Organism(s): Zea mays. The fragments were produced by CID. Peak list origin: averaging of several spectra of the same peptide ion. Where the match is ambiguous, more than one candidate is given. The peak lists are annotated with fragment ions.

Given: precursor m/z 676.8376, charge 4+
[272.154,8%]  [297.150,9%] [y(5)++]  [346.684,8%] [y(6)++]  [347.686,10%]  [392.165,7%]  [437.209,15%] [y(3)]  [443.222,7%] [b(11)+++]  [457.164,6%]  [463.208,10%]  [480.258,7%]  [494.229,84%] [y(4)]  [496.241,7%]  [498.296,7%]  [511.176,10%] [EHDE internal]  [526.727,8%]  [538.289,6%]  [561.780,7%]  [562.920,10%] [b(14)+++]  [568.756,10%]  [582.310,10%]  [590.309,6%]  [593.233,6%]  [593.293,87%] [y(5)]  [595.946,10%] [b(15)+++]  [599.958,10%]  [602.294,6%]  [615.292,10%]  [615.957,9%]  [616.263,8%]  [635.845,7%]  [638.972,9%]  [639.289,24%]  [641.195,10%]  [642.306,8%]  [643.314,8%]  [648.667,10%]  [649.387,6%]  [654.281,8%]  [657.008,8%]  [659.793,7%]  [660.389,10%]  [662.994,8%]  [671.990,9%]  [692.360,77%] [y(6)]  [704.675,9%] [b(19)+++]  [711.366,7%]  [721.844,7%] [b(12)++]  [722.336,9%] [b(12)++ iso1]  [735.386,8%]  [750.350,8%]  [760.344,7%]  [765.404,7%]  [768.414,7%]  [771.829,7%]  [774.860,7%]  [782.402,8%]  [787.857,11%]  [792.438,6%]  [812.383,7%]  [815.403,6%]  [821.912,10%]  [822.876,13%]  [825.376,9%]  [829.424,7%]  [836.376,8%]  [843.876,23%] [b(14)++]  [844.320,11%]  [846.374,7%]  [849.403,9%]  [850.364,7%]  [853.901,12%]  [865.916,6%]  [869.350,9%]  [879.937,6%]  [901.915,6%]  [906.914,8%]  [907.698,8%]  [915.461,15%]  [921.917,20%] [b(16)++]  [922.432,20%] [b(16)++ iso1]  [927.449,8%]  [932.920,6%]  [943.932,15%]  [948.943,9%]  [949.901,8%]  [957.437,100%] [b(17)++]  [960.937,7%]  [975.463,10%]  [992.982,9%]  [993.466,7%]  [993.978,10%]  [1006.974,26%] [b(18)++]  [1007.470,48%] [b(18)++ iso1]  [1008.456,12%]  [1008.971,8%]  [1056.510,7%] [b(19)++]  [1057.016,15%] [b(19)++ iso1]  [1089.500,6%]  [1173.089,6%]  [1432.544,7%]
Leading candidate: IELKPGLYM[+15.9949]EHDEDVGAVVVGFDR - 0.90
Modified residues: oxidation on M9
Molecular formula: C120H186N30O39S
Calculated mass: 2703.3214 Da
Explained intensity: 47%
Cleavages seen: 10 of 23